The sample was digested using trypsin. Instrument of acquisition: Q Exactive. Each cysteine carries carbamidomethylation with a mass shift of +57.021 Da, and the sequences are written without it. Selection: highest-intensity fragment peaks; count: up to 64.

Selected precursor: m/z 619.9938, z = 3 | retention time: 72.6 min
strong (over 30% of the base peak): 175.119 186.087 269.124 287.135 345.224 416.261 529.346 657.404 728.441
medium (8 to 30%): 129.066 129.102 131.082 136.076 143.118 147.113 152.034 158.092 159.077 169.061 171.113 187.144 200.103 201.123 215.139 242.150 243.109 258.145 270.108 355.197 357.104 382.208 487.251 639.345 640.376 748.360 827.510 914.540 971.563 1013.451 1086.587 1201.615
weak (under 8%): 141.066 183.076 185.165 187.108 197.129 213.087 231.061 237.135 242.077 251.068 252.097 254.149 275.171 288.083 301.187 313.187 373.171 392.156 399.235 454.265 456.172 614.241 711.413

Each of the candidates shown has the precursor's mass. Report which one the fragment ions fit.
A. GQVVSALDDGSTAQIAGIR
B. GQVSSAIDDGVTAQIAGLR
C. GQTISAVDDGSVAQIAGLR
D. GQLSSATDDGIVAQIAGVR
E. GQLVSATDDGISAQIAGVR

Pick C, GQTISAVDDGSVAQIAGLR. Series b and y, matched ions: 7 for A, 7 for B, 14 for C, 2 for D and 6 for E.

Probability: 99%
Peaks accounted for: 728.441 = y7; 416.261 = y4; 529.346 = y5; 657.404 = y6; 186.087 = b2; 269.124 = b3-H2O; 345.224 = y3; 175.119 = y1; 287.135 = b3; 169.061 = b2-NH3; 187.144 = internal TI-CO; 827.510 = y8; 1201.615 = y12; 200.103 = internal AQ; 143.118 = internal AV-CO; 382.208 = b4-H2O; 640.376 = y6-NH3; 971.563 = y10; 159.077 = internal SA; 215.139 = internal TI; 129.066 = internal AG; 158.092 = a2; 914.540 = y9; 258.145 = internal SAV; 1013.451 = b11-H2O; 1086.587 = y11; 487.251 = b5; 201.123 = internal IS; 639.345 = b7-H2O; 270.108 = b3-NH3; 171.113 = internal AV; 131.082 = internal SA-CO; 242.150 = internal QI; 711.413 = y7-NH3; 399.235 = y4-NH3; 187.108 = internal SV; 373.171 = internal SAVD; 231.061 = internal DD; 313.187 = internal AQI; 141.066 = internal SA-H2O; 288.083 = internal DDG; 197.129 = internal TI-H2O